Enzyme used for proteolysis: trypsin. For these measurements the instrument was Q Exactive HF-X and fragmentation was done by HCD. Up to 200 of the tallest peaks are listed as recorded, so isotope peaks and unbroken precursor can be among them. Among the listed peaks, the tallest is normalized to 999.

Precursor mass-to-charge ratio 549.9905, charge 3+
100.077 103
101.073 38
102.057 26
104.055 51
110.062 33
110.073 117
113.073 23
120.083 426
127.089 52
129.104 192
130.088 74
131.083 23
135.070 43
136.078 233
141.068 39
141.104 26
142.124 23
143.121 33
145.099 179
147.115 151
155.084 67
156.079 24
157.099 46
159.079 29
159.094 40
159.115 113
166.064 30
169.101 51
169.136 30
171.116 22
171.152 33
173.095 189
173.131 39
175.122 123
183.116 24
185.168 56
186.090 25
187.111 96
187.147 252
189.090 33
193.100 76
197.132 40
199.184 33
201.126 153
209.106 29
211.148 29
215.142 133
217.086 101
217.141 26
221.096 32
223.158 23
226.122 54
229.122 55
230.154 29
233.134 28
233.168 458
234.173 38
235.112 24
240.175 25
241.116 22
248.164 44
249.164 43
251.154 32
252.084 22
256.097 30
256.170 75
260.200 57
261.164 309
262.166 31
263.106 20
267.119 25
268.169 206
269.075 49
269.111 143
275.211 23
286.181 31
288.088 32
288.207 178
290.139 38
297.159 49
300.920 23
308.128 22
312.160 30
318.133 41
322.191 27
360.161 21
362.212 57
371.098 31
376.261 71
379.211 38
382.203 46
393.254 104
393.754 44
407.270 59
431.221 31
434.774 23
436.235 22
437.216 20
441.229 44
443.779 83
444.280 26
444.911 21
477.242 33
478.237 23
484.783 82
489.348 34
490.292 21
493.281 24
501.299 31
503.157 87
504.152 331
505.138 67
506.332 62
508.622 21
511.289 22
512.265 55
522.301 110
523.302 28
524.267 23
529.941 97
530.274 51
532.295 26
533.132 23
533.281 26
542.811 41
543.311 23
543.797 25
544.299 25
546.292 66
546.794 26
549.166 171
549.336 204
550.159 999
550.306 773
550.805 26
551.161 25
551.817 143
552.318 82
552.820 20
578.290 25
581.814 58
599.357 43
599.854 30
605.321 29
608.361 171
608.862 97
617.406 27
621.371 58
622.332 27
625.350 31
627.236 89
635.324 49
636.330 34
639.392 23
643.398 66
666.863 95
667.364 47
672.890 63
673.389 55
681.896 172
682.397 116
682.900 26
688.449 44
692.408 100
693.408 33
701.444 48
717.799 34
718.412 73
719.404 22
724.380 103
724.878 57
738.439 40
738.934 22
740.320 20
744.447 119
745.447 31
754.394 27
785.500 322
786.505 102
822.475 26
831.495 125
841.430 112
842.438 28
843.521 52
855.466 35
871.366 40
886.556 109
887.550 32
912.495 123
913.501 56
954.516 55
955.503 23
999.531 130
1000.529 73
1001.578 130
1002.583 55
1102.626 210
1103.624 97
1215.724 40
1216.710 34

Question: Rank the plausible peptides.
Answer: ATIFLTDTPAQITKK (firm)

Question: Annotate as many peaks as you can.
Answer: 101.073 is immonium Q; 120.083 is immonium F; 129.104 is y1-H2O; 130.088 is y1-NH3; 145.099 is a2; 147.115 is y1; 155.084 is b2-H2O; 173.095 is b2; 268.169 is b3-H2O; 275.211 is y2; 286.181 is b3; 297.159 is PAQ internal; 318.133 is TDT internal; 362.212 is TIF internal; 376.261 is y3; 393.254 is y7++; 393.754 is y7++ isotope; 431.221 is LTDT internal; 434.774 is y8-H2O++; 443.779 is y8++; 444.280 is y8++ isotope; 477.242 is FLTD internal; 489.348 is y4; 542.811 is y10-H2O++; 543.311 is y10-H2O++ isotope; 551.817 is y10++; 552.318 is y10++ isotope; 552.820 is y10++ 2nd isotope; 599.357 is y11-H2O++; 599.854 is y11-H2O++ isotope; 608.361 is y11++; 608.862 is y11++ isotope; 617.406 is y5; 639.392 is PAQITK internal; 672.890 is y12-H2O++; 673.389 is y12-H2O++ isotope; 681.896 is y12++; 682.397 is y12++ isotope; 682.900 is y12++ 2nd isotope; 688.449 is y6; 738.439 is y13++; 738.934 is y13++ isotope; 785.500 is y7; 786.505 is y7 isotope; 886.556 is y8; 1001.578 is y9; 1002.583 is y9 isotope; 1102.626 is y10; 1103.624 is y10 isotope; 1215.724 is y11

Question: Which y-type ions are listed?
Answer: y1, y2, y3, y4, y5, y6, y7, y8, y9, y10, y11, y12 and y13.

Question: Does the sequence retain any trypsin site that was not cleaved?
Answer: Yes; the enzyme missed 1, after K14.